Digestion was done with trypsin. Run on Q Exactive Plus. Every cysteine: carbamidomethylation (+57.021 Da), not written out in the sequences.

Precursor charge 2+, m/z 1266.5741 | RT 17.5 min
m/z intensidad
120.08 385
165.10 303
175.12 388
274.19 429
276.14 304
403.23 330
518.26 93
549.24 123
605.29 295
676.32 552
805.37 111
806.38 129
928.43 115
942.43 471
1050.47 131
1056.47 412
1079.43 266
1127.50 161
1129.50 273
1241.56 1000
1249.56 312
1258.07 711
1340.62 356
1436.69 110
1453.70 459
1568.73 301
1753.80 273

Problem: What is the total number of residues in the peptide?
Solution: 23 residues long.

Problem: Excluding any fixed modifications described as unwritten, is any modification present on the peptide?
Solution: Negative.

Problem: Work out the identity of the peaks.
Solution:
y11 1241.56
precursor-NH3(2+) 1258.07
y6 676.32
y8 942.43
y13 1453.70
y2 274.19
y9 1056.47
y1 175.12
F immonium 120.08
y12 1340.62
y3 403.23
b2 276.14
y14 1568.73
y5 605.29
y16 1753.80
b10 1079.43
y10 1127.50
b5 549.24
y7 805.37
y13-NH3 1436.69
y4 518.26

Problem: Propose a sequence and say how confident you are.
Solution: FQSADETGQDLVNANHEASDEVR
Confidence: 0.99
Next best: none found